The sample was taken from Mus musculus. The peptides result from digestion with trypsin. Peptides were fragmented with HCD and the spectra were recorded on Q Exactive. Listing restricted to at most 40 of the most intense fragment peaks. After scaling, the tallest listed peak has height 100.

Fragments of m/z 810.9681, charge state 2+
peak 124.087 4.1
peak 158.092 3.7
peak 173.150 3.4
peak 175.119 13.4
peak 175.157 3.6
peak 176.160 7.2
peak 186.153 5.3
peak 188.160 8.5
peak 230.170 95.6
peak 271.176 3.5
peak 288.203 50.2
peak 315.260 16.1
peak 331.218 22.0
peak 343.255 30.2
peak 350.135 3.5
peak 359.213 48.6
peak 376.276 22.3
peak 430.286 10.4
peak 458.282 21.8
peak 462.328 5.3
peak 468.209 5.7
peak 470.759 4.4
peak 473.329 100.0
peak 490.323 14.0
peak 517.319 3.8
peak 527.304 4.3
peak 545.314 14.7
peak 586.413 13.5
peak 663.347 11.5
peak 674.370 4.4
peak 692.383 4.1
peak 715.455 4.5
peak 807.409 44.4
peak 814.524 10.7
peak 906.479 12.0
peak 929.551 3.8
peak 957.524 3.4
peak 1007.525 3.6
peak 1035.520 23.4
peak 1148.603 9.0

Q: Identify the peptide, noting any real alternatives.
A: (+229.16)-EVSFDVELPK(+229.16) (0.99)

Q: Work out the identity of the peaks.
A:
whole tag	230.170
a1	331.218
int(SFD)	350.135
b1	359.213
y1	376.276
a2	430.286
b2	458.282
y2	473.329
a3	517.319
b3-H2O	527.304
b3	545.314
y3	586.413
b4-H2O	674.370
b4	692.383
y4	715.455
b5	807.409
y5	814.524
b6	906.479
y6	929.551
a7	1007.525
b7	1035.520
b8	1148.603